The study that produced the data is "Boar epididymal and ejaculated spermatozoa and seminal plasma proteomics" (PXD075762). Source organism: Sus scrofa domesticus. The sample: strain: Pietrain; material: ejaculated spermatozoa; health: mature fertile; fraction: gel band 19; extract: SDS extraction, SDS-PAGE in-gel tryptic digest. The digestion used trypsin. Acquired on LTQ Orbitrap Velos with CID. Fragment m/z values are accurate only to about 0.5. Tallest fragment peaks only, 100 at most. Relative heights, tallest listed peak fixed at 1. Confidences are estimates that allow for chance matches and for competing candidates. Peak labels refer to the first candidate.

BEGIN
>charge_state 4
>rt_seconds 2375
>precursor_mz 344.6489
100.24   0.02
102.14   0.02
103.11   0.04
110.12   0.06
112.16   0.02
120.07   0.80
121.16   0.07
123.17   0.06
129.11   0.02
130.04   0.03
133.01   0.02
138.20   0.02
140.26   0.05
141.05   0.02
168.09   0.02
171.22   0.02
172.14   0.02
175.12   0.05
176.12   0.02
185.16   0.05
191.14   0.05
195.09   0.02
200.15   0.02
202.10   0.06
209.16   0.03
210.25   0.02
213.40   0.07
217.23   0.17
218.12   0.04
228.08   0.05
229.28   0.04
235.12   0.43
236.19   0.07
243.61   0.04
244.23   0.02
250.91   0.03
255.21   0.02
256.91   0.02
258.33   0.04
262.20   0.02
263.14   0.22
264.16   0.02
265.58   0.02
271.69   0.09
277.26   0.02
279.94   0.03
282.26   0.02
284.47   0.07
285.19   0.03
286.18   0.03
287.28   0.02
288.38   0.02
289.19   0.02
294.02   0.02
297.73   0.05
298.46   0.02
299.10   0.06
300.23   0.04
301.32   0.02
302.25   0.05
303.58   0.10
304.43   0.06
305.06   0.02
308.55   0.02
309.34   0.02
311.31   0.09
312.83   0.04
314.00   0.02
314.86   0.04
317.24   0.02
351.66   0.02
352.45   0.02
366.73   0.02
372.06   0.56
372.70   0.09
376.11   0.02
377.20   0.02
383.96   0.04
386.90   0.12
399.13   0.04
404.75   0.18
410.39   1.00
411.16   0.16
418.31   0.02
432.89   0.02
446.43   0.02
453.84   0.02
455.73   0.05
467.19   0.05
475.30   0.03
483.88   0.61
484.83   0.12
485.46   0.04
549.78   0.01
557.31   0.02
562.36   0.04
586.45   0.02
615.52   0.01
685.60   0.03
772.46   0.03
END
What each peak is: {"y1 +R": 175.12, "y7++": 483.88, "y8+++ +F": 372.06, "b2 +FD": 263.14, "b4 +FG": 467.19, "a2": 235.12, "y5++ or b6-H2O++": 386.90, "y9+++ or b3": 410.39, "immonium H": 110.12, "immonium F": 120.07}
Possible sequences:
* FDFGHWGH(cam)C(cam)R	0.70
Measured neutral mass: 1374.566 Da